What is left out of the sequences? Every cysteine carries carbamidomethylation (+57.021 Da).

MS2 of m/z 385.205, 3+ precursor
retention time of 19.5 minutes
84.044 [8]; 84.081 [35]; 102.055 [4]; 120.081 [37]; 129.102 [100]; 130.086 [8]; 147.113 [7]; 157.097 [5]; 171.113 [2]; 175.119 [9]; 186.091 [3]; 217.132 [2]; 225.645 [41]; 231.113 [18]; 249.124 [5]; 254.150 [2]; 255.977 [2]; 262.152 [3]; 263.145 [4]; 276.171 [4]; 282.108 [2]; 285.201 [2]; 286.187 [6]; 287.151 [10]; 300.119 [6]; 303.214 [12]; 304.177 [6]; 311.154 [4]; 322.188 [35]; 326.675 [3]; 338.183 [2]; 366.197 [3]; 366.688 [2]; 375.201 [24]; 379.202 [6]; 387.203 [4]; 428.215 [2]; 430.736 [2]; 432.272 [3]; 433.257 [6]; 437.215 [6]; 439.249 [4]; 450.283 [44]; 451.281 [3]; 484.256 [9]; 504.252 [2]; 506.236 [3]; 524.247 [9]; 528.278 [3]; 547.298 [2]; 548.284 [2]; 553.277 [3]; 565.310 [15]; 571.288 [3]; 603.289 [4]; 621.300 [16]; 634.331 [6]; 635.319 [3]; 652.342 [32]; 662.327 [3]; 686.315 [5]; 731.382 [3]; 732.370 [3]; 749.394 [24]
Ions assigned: y1 147.113 | y2 303.214 | y3 450.283 | y3^2 225.645 | y4 565.310 | y5 652.342 | y5^2 326.675 | y6 749.394 | y6^2 375.201 | y7^2 439.249 | b8^2 504.252 | y1-H2O 129.102 | y1-NH3 130.086 | y2-H2O 285.201 | y2-NH3 286.187 | y3-H2O 432.272 | y3-NH3 433.257 | y3-NH3^2 217.132 | y4-H2O 547.298 | y4-NH3 548.284 | y5-H2O 634.331 | y5-NH3 635.319 | y6-H2O 731.382 | y6-NH3 732.370 | y6-H2O^2 366.197 | y6-NH3^2 366.688 | y7-NH3^2 430.736 | b3-H2O 387.203 | b4-H2O 484.256 | b5-H2O 571.288 | b6-H2O 686.315 | a1 102.055 | a2 249.124 | p-H2O^3 379.202 | int(FK) 276.171 | int(PSD-H2O) 282.108 | int(PSD) 300.119 | int(FR) 304.177 | int(KPSD) 428.215 | int(SDFR) 506.236 | int(PSDFR) 603.289 | immonium E-H2O 84.044 | immonium K-NH3 84.081 | immonium F 120.081
Candidates:
#1 EFKPSDFRK (99%)
Modified residues: none
Molecular formula: C53H80N14O15
Matched intensity: 78%
Bond coverage: 7 of 8
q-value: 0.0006
Protein's organism: Pisum sativum
Residues whose order the peaks leave open: E1-F2

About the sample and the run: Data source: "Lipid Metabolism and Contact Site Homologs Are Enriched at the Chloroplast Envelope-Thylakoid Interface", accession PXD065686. Taxon: Lathyrus oleraceus. Sample conditions: material: chloroplast membrane fraction; extract: sucrose gradient membrane fraction, in-gel tryptic digest. The enzyme used for digestion was trypsin. The peptides were measured on Orbitrap Eclipse.